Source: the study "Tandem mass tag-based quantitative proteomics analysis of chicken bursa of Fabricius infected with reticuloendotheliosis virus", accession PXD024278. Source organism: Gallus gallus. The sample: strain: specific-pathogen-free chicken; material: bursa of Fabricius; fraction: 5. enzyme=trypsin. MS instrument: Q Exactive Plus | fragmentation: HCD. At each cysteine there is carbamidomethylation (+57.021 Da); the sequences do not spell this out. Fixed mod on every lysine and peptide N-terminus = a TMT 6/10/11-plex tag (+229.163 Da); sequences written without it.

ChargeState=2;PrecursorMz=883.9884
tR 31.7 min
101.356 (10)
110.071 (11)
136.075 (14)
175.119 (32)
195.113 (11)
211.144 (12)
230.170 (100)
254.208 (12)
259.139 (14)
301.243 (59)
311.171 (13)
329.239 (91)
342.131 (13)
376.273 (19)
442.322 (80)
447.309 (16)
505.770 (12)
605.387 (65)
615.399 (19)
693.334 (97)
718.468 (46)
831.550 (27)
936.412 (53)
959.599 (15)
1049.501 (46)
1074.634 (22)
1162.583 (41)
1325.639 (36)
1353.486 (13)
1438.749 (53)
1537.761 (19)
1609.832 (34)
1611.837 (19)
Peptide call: VLYLLGADSGCITR (high, 99%)
Modifications: only the fixed ones | Chemical formula: C75[13C]4H132N19[15N]O23S | Monoisotopic mass: 1765.9599 Da | Error: +1.3 ppm | Explained intensity: 79% | Protein: NADH-ubiquinone oxidoreductase 75 kDa subunit, mitochondrial (NDUFS1, A0A8V1AA37) | Protein positions: 602-615 | Taxon: Gallus gallus | Measured neutral mass: 1765.962 Da
Annotated peaks: y1 at 175.12 | y6 at 693.33 | y9 at 936.41 | y10 at 1049.50 | y11 at 1162.58 | y12 at 1325.64 | y13 at 1438.75 | b1 at 329.24 | b2 at 442.32 | b3 at 605.39 | b4 at 718.47 | b5 at 831.55 | b7 at 959.60 | b8 at 1074.63 | y2-NH3 at 259.14 | a1 at 301.24 | immonium Y at 136.08 | tag ion at 230.17